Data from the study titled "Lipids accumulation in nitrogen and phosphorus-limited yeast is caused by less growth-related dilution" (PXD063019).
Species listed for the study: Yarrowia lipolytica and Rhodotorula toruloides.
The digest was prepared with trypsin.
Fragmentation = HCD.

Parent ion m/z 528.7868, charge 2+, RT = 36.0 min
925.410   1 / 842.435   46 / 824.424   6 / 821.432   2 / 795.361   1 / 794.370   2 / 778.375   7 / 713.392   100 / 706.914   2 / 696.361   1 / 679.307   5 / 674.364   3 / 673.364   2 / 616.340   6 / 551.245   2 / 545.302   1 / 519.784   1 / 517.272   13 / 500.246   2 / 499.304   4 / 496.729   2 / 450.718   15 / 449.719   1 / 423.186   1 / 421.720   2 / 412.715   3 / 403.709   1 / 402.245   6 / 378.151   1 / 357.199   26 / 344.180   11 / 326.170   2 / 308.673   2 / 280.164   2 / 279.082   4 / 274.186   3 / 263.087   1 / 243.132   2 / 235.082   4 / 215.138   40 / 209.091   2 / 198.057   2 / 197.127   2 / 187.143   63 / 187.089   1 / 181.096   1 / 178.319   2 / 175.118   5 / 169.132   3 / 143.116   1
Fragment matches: {"175.118": "y1", "274.186": "y2", "402.245": "y3", "517.272": "y4", "616.340": "y5", "308.673": "y5++", "713.392": "y6", "357.199": "y6++", "842.435": "y7", "421.720": "y7++", "215.138": "b2", "344.180": "b3", "500.246": "y4-NH3", "696.361": "y6-NH3", "824.424": "y7-H2O", "412.715": "y7-H2O++", "197.127": "b2-H2O", "326.170": "b3-H2O", "187.143": "a2", "519.784": "p-H2O++", "243.132": "LE internal"}
Candidates:
* TLEPVDQVR: 99%
Modifications: none; Explained intensity: 81%; Bond coverage: 7 of 8; Observed mass: 1055.559 Da; Residues the ladder does not order: T1-L2